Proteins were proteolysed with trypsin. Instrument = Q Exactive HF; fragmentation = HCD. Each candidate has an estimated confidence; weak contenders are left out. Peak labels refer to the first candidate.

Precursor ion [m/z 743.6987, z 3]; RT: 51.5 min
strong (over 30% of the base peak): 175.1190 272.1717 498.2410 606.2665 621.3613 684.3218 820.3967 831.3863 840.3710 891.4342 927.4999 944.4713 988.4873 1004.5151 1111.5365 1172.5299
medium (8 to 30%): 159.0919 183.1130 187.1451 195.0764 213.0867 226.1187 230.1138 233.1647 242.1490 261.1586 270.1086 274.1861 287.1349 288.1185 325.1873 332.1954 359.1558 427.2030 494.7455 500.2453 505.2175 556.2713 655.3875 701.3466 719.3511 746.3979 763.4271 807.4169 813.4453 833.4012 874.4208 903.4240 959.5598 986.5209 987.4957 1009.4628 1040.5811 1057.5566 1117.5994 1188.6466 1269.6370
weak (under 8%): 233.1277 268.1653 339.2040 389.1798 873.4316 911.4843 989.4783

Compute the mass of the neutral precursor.
2228.074 Da, obtained as 3 × (m/z − 1.00728).

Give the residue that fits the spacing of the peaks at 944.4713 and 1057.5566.
The gap equals 113.0853 and corresponds to leucine or isoleucine (L/I), which has a residue mass of 113.0841.

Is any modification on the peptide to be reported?
No modification to report.

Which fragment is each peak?
y1 +R 175.1190 | y3 +HD 427.2030 | y4 +A 498.2410 | y5 +W 684.3218 | y6 +F 831.3863 | y7 +I 944.4713 | y8 +I 1057.5566 | y10 +PD 1269.6370 | b3 +YPQ 389.1798 | b9 903.4240 | b12 +GPD 1172.5299 | a2 233.1277 | internal-ATG 230.1138 | internal-VAA 242.1490 | internal-DGP 270.1086 | internal-PQV 325.1873 | W immonium 159.0919

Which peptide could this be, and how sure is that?
YPQVAATGDGPDIIFWAHDR
Estimated probability: 99%